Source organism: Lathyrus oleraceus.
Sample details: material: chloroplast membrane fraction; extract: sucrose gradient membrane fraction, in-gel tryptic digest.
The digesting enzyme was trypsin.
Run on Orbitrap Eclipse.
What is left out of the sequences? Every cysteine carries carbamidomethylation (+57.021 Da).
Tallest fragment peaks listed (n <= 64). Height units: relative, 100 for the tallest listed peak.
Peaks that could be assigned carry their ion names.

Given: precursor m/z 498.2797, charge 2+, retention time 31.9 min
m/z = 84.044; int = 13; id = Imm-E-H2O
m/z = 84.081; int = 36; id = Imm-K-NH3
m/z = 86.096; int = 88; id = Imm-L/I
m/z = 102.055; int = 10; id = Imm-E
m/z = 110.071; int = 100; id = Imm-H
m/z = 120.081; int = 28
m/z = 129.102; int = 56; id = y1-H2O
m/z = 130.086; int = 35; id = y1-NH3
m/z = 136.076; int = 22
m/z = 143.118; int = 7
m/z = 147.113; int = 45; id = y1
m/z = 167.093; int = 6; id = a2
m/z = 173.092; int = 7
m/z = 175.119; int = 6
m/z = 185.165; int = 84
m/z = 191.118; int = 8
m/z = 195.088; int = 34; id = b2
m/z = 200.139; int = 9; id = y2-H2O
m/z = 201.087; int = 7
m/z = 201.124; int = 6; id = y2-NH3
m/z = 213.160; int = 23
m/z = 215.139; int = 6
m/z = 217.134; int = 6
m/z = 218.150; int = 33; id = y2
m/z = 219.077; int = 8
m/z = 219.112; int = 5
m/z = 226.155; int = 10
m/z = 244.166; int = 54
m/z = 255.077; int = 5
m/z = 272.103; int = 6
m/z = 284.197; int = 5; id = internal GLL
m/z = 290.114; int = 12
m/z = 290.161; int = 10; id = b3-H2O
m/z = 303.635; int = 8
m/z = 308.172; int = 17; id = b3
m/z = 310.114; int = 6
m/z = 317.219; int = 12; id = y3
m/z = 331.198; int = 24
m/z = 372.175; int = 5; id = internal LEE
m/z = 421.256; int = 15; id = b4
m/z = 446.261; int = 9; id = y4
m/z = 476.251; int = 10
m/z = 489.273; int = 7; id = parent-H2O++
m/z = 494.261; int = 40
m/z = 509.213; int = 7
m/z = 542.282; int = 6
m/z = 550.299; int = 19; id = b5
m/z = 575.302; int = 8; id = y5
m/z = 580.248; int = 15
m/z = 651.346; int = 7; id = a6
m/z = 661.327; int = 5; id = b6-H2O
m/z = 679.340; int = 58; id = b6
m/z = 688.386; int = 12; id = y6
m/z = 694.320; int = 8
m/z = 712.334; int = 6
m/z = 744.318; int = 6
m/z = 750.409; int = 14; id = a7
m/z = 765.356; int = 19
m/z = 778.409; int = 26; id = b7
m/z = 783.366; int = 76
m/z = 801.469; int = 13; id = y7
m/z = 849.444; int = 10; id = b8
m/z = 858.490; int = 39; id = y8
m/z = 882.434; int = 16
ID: HGLLEEVAK, 0.99
Elemental formula: C44H74N12O14; Monoisotopic mass: 994.5447 Da; Error: +0.1 ppm; Explained intensity: 58%; Backbone bonds with an ion: 8 of 8; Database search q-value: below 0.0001; Measured neutral mass: 994.545 Da; Order not fixed by the main ion series: none